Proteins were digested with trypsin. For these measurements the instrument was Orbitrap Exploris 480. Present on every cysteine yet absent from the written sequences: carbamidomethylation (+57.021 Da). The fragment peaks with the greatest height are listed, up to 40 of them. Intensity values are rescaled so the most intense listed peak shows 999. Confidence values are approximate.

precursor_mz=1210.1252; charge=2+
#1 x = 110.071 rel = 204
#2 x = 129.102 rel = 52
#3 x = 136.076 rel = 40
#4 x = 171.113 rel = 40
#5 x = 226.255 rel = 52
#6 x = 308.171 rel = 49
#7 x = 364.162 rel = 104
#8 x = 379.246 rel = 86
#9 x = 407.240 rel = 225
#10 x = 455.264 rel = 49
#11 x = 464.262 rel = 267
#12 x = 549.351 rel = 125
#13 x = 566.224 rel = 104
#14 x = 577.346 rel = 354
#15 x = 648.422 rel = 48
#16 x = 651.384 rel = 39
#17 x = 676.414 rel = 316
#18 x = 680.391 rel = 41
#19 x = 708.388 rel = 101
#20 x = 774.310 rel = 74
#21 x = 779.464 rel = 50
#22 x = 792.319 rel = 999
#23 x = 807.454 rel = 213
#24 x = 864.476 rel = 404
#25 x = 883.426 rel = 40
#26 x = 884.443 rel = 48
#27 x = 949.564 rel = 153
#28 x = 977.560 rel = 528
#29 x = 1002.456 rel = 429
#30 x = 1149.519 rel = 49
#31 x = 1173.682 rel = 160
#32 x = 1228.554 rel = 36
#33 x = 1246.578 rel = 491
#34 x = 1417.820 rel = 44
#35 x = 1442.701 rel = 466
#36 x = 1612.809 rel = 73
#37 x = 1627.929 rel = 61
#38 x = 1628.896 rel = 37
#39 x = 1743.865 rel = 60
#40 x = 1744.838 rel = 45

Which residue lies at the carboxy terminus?
Lysine, symbol K.

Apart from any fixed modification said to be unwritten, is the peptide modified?
No, there is none to report.

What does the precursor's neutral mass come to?
2418.236 Da. Working: subtract the proton mass 1.00728 from the m/z, then multiply by 2.

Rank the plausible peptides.
AVVHGIVMGIPVPFPIPESDGCK (99%)

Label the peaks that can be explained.
110.071 imm H, 129.102 y1-H2O, 171.113 b2, 308.171 int. HGI, 364.162 y3, 379.246 a4, 407.240 b4, 455.264 int. PFPI, 464.262 b5, 549.351 a6, 566.224 y5, 577.346 b6, 648.422 a7, 651.384 int. PVPFPI, 676.414 b7, 774.310 y7-H2O, 779.464 a8, 792.319 y7, 807.454 b8, 864.476 b9, 949.564 a10, 977.560 b10, 1002.456 y9, 1149.519 y10, 1173.682 b12, 1246.578 y11, 1442.701 y13, 1612.809 y15, 1627.929 b16

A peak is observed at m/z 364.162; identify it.
The ion y3 accounts for m/z 364.162: the last 3 residues (GCK), charge 1+.